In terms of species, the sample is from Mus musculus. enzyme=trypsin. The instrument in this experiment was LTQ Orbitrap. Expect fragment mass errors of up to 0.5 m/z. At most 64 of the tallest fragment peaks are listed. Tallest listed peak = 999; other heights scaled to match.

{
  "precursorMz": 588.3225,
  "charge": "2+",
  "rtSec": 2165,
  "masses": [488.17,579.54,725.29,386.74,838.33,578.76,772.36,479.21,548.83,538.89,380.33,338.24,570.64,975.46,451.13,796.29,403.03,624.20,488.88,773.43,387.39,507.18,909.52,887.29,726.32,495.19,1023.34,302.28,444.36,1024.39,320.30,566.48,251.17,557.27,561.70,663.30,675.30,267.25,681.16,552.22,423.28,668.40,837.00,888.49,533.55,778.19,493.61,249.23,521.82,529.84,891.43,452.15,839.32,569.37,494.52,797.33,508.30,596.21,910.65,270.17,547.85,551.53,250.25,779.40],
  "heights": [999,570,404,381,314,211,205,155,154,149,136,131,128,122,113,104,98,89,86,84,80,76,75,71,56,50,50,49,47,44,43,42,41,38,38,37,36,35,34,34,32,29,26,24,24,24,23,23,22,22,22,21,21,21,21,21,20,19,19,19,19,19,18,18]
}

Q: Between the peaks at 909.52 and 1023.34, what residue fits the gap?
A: That is a gap of 113.82, so it matches asparagine (N) (residue mass 114.04).

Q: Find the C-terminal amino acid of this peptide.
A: K = lysine.

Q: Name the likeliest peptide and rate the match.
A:
#1 VTHLTEDLNK[Label:13C(6)]: 99%

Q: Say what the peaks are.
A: 488.17 [y8²⁺]; 579.54 [precursor-H2O²⁺]; 725.29 [y6]; 838.33 [y7]; 479.21 [y8-H2O²⁺]; 538.89 [y9²⁺]; 380.33 [y3]; 338.24 [b3]; 975.46 [y8]; 451.13 [b4]; 796.29 [b7]; 624.20 [y5]; 909.52 [b8]; 726.32 [y6 iso1]; 495.19 [y4]; 1023.34 [b9]; 663.30 [b6-H2O]; 267.25 [y2]; 681.16 [b6]; 552.22 [b5]; 423.28 [a4]; 778.19 [b7-H2O]; 891.43 [b8-H2O]; 452.15 [b4 iso1]; 839.32 [y7 iso1]; 797.33 [b7 iso1]; 910.65 [b8 iso1]

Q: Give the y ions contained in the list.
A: y2, y3, y4, y5, y6, y7, y8 and y9.

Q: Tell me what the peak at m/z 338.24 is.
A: That's b3 at m/z 338.24, in other words the first 3 residues (VTH), charge 1+.

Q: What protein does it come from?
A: Early endosome antigen 1 (Eea1, Q8BL66), residues 193 to 202.